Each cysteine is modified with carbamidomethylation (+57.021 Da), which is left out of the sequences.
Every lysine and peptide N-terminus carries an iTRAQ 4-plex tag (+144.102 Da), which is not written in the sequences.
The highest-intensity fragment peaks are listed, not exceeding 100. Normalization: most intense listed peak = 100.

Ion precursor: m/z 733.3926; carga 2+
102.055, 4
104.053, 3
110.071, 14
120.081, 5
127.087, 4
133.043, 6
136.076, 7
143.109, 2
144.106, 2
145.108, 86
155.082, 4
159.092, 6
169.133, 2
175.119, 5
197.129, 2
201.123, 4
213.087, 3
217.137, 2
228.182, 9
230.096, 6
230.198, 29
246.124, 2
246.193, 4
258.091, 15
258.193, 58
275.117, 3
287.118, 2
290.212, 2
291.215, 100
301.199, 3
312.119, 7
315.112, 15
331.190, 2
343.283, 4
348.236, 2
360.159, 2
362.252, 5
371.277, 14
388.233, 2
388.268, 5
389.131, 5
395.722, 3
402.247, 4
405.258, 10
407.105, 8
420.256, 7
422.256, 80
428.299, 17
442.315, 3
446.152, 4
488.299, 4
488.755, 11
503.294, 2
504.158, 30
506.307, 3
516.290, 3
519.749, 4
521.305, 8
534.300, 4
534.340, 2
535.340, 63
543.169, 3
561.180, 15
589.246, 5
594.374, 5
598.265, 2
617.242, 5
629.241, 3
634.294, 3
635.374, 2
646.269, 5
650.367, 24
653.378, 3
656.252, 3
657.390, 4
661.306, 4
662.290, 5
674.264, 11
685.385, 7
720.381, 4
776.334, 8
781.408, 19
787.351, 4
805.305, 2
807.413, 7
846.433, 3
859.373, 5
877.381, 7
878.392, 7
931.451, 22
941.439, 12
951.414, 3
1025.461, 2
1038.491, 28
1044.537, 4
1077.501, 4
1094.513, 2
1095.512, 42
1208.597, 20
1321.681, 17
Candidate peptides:
  LLGPCMDIMK - very high
Molecular formula: C58[13C]6H112N14[15N]2O16S3; Share of listed intensity explained: 71%; Cleavages seen: 9 of 9; Source protein: cAMP-dependent protein kinase type II-alpha regulatory subunit (Prkar2a, P12367); Species: Mus musculus
Identified fragments:
y(1): 291.22
y(2): 422.26
y(3): 535.34
y(4): 650.37
y(5): 781.41
y(6): 941.44
y(7): 1038.49
y(7)^2: 519.75
y(8): 1095.51
y(9): 1208.60
b(1): 258.19
b(2): 371.28
b(3): 428.30
b(5): 685.39
b(7): 931.45
b(8): 1044.54
y(8)-H2O: 1077.50
a(1): 230.20
a(2): 343.28
a(5): 657.39
internal GP-CO: 127.09
internal GP: 155.08
internal PC-CO: 230.10
internal PC: 258.09
internal GPC: 315.11
internal MDI: 360.16
internal PCM: 389.13
internal CMD: 407.11
internal GPCM: 446.15
internal PCMD: 504.16
internal PCMDI: 617.24
Imm-M: 104.05
Imm-C(cam): 133.04
whole tag: 145.11

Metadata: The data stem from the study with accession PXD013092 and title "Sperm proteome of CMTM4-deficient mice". The sample was taken from Mus musculus. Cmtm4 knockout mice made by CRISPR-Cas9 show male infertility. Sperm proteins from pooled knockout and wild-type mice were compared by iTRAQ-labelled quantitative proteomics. Sample details: material: sperm; itraq mix: Cmtm4 knockout and wild type. Proteins were digested with trypsin. Note that the instrument was Q Exactive.